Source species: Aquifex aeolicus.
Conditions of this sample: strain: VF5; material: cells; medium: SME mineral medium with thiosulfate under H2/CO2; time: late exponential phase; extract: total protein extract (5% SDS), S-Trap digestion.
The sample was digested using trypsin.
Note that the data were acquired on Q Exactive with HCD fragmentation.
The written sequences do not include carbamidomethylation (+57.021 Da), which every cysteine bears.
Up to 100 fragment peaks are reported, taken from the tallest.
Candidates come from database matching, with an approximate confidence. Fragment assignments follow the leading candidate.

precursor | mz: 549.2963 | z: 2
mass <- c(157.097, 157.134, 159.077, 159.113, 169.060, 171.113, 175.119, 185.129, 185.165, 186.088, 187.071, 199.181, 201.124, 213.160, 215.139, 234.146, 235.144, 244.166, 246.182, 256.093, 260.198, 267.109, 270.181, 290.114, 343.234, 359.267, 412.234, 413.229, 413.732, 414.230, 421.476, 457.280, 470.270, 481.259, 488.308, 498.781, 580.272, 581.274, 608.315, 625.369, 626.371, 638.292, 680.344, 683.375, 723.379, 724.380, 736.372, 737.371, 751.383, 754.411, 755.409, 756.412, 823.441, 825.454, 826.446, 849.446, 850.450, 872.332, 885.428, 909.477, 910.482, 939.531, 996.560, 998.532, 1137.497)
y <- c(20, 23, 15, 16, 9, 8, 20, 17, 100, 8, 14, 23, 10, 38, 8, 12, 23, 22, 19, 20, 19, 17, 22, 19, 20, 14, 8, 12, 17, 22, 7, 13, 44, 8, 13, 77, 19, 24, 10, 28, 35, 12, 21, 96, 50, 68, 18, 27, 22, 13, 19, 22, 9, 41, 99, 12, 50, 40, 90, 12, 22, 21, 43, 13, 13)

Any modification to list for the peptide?
Nope.

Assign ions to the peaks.
185.165 is a2 | 683.375 is y6 | 885.428 is y8 | 213.160 is b2 | 343.234 is y3 | 246.182 is y2 | 457.280 is y4

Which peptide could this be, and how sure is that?
VLSDPENPVK - high
Another precursor seems to contribute: VGLAEHELVK [z=2] - 157.097 is b2 | 270.181 is b3 | 359.267 is y3 | 488.308 is y4 | 625.369 is y5 | 754.411 is y6 | 825.454 is y7 | 849.446 is b8